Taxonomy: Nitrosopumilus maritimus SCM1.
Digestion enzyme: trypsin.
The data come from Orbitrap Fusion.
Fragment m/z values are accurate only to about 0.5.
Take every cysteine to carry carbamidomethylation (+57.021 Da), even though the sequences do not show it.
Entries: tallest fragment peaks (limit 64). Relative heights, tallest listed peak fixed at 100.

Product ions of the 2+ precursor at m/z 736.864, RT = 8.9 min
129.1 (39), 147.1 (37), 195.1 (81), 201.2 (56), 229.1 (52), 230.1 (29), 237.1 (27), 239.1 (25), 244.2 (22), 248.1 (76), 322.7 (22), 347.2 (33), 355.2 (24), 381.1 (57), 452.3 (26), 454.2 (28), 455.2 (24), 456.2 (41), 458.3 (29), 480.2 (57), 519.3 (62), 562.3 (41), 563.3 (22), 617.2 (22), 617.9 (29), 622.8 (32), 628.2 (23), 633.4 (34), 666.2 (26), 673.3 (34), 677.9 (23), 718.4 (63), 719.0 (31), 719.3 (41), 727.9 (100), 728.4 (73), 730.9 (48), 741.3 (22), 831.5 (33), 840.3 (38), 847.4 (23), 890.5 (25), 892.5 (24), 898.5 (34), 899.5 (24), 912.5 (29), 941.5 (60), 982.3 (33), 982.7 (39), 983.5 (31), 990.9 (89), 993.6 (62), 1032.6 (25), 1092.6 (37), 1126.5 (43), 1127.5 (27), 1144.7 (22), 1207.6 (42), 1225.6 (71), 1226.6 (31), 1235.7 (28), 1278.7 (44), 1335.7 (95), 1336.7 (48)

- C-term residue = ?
  K, that is, lysine.

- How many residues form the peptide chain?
  Length: 15 residues.

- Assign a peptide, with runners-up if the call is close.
  HGADVTCVASGAVTK (very strong)

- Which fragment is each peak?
  147.1 y1; 347.2 y3; 562.3 y6; 633.4 y7; 892.5 y9; 993.6 y10; 1092.6 y11; 1207.6 y12; 1278.7 y13; 1335.7 y14; 195.1 b2; 381.1 b4; 480.2 b5; 741.3 b7; 840.3 b8; 456.2 b9++; 1126.5 b12; 1225.6 b13; 129.1 y1-H2O; 458.3 y5-NH3; 452.3 a5; 248.1 y2 or b3-H2O; 727.9 prec-H2O++; 1127.5 b12 isotope; 1226.6 b13 isotope; 1336.7 y14 isotope

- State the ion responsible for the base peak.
  m/z 727.9 = prec-H2O++; the whole peptide after loss of water.